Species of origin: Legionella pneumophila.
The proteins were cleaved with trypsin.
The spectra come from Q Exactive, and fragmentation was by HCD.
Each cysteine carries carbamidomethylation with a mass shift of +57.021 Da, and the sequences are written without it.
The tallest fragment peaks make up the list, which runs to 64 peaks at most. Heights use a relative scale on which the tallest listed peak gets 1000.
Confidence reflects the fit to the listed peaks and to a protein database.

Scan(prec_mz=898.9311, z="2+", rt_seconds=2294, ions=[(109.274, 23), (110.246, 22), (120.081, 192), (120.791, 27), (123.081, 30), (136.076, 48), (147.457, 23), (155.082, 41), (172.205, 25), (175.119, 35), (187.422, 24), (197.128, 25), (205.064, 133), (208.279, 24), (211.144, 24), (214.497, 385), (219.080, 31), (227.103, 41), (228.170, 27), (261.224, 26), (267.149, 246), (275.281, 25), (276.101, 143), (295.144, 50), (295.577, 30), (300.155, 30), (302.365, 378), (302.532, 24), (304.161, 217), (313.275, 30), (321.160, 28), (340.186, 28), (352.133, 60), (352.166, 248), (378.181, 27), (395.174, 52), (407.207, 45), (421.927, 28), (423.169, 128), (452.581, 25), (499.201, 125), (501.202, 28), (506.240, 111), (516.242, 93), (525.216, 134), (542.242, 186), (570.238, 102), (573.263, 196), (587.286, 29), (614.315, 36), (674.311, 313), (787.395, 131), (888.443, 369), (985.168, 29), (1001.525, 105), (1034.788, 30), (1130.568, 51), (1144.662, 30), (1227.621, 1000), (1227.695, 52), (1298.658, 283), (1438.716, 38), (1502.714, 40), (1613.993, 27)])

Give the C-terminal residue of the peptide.
R (arginine).

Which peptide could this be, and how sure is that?
FFGM[Oxidation]APEITITGPDER
Assignment confidence: 99%

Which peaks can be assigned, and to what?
{"175.12": "y1", "304.16": "y2", "516.24": "y4", "573.26": "y5", "674.31": "y6", "787.40": "y7", "888.44": "y8", "1001.53": "y9", "1130.57": "y10", "1227.62": "y11", "614.32": "y11²⁺", "1298.66": "y12", "1502.71": "y14", "295.14": "b2", "352.17": "b3", "499.20": "b4", "570.24": "b5", "1438.72": "y14-CH4SO", "506.24": "b5-CH4SO", "267.15": "a2", "542.24": "a5", "155.08": "int. GP", "205.06": "int. GM[Oxidation]", "219.08": "int. M[Oxidation]A", "227.10": "int. PE", "276.10": "int. GM[Oxidation]A", "340.19": "int. PEI", "352.13": "int. FGM[Oxidation]", "423.17": "int. FGM[Oxidation]A", "120.08": "immonium F"}

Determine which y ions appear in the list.
y1, y2, y4, y5, y6, y7, y8, y9, y10, y11, y12 and y14.

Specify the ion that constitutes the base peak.
Ion y11 is the peak at m/z 1227.621: the last 11 residues (PEITITGPDER), charge 1+.

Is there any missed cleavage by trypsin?
The peptide contains none.

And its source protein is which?
Lipoprotein-releasing ABC transporter permease subunit (JBK99_06500, A0A4T1ZKM6), residues 95 to 110; number of other genes with the same peptide: 5.